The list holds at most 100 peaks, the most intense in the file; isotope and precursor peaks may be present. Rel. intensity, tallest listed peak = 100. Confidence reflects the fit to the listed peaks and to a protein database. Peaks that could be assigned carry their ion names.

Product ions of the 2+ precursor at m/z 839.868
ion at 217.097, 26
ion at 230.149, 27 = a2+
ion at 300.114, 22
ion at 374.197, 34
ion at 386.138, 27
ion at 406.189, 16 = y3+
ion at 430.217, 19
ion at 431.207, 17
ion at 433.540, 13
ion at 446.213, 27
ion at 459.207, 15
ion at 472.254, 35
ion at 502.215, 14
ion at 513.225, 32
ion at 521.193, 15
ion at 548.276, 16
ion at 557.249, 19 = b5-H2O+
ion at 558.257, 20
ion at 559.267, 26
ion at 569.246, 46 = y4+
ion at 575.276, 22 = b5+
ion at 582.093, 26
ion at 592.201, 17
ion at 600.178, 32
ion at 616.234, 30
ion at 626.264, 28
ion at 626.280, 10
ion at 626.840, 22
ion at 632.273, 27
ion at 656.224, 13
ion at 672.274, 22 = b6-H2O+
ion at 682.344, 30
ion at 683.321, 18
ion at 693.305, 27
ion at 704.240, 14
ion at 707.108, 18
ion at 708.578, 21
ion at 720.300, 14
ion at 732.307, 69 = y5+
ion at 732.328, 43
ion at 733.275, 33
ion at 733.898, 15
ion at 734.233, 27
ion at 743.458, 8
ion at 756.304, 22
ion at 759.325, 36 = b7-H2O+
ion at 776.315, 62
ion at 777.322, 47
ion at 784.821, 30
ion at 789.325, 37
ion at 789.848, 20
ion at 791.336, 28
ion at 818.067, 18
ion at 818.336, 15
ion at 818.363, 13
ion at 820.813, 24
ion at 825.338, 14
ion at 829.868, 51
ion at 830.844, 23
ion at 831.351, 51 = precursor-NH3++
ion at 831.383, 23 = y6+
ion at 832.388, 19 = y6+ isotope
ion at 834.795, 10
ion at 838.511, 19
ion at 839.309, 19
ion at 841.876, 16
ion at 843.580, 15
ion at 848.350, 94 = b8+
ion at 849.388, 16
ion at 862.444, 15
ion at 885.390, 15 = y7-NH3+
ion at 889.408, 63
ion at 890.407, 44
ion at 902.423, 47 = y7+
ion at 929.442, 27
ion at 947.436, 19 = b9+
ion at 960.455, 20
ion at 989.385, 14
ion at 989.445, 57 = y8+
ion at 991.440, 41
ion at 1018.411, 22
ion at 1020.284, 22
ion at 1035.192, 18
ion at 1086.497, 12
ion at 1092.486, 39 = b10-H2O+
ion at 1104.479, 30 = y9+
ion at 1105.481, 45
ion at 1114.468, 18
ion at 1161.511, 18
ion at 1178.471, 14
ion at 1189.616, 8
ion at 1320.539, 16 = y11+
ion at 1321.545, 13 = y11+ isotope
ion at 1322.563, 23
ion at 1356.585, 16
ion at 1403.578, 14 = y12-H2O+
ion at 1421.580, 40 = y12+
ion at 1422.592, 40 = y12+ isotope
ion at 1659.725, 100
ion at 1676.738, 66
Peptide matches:
* (cam)-SLTSEDSAVYYC(cam)AR | more likely than not, 70%

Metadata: The analysed material came from Mus musculus. The sample: method: nanoLC-MS/MS, timsTOF Pro. The peptides come from proteins digested with trypsin.